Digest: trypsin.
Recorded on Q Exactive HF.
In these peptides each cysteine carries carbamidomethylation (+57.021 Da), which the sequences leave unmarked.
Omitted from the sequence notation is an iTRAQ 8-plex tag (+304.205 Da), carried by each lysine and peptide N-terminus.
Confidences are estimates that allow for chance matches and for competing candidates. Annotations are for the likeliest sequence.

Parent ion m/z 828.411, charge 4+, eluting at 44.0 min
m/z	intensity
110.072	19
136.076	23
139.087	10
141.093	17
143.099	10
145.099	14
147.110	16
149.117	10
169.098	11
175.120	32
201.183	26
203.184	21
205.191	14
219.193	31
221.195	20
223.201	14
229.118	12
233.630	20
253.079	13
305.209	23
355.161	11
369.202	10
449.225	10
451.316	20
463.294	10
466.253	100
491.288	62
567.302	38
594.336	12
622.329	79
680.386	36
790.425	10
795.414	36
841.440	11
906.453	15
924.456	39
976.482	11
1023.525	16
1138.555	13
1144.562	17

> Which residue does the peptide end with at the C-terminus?
Arginine, symbol R.

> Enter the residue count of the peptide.
Residues: 24.

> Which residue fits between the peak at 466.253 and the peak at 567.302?
Spacing 101.049 -> threonine (T), residue mass 101.048.

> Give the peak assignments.
110.072 Imm-H; 169.098 PA internal; 175.120 y1; 229.118 VE internal; 233.630 y4++; 355.161 PAGE internal; 369.202 y3; 449.225 y4-NH3; 463.294 a1; 466.253 y4; 491.288 b1; 567.302 y5; 594.336 a2; 622.329 b2; 680.386 y6; 790.425 b4; 795.414 y7; 841.440 b10++; 906.453 y8-H2O; 924.456 y8; 976.482 b6; 1023.525 y9; 1138.555 y10; 1144.562 b15++

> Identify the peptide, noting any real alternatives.
WMPAGETDGKETNFDVEDLTPGHR, probability 0.99

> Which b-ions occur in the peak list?
b1, b2, b4, b6, b10 and b15.

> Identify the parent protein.
Projectin (C7M84_009914, A0A423T5F8), residues 1571 to 1594.